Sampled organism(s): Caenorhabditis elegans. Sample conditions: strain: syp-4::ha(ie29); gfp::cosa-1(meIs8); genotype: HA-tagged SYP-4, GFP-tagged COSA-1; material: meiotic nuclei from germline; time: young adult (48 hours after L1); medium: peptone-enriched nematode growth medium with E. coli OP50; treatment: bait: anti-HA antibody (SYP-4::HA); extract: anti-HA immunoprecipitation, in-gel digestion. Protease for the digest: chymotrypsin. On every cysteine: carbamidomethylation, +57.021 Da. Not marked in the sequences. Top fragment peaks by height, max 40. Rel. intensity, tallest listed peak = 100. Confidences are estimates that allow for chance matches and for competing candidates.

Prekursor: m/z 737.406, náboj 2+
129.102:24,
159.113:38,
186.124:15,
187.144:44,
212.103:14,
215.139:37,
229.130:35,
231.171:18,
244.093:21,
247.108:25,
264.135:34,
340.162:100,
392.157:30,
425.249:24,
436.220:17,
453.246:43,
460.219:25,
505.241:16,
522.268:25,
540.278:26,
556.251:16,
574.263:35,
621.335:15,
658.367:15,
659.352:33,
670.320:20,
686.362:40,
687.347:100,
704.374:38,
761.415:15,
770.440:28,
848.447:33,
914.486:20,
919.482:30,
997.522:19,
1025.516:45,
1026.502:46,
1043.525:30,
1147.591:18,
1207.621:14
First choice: QYGKNIPGGQISVL - 0.60; something unlisted - 0.40
Precursor neutral mass: 1472.797 Da
Peak labels: int(PGG) at 212.103, y2+ at 231.171, a2+ at 264.135, int(PGGQ) at 340.162, int(PGGQI) at 453.246, b4-NH3+ at 460.219, b10++ at 522.268, int(PGGQIS) at 540.278, b5-NH3+ at 574.263, b6-H2O+ at 686.362, b6-NH3+ at 687.347, b6+ at 704.374, y8+ at 770.440, b10-H2O+ at 1025.516, b10-NH3+ at 1026.502, b10+ at 1043.525